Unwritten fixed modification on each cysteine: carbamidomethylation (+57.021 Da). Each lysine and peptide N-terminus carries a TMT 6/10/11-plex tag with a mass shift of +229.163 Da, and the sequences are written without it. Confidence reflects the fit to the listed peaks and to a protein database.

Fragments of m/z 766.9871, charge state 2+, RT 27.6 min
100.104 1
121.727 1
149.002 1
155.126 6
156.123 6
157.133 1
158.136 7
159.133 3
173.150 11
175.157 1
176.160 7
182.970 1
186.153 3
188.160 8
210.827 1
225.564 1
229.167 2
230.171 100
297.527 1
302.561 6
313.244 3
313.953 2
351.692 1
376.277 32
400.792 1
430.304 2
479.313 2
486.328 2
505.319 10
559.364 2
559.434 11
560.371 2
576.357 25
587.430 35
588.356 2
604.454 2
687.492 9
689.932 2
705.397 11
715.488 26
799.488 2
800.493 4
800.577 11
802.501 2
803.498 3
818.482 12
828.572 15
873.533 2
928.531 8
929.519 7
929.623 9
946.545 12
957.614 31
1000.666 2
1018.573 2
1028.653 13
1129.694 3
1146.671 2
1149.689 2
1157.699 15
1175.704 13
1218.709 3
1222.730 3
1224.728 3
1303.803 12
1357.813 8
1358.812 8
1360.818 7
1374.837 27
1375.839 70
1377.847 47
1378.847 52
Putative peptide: KQLEAEK
Confidence: 0.99
Mods: only the fixed ones; Molecular formula: C60[13C]12H124N13[15N]3O19; Error: +3.5 ppm; Share of listed intensity explained: 52%; Bonds covered: 6 of 6; Measured neutral mass: 1531.960 Da; Residues the ladder does not order: none
Interpreted peaks: {"230.171": "whole tag", "587.430": "b1", "376.277": "y1", "957.614": "b4", "715.488": "b2", "576.357": "y3", "828.572": "b3", "1157.699": "b6", "1028.653": "b5", "818.482": "y5", "946.545": "y6", "705.397": "y4", "559.434": "a1", "800.577": "a3", "505.319": "y2", "687.492": "a2", "929.623": "a4", "928.531": "y6-H2O", "929.519": "y6-NH3", "1129.694": "a6", "479.313": "b4++"}

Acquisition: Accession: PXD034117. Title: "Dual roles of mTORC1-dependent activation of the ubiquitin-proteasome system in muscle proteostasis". The biological material was derived from Mus musculus. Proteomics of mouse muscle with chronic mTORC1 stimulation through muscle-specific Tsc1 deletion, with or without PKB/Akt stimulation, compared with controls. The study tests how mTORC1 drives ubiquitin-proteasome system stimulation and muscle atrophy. The sample: material: skeletal muscle. The proteins had been digested by trypsin. Analysis was carried out on Q Exactive HF.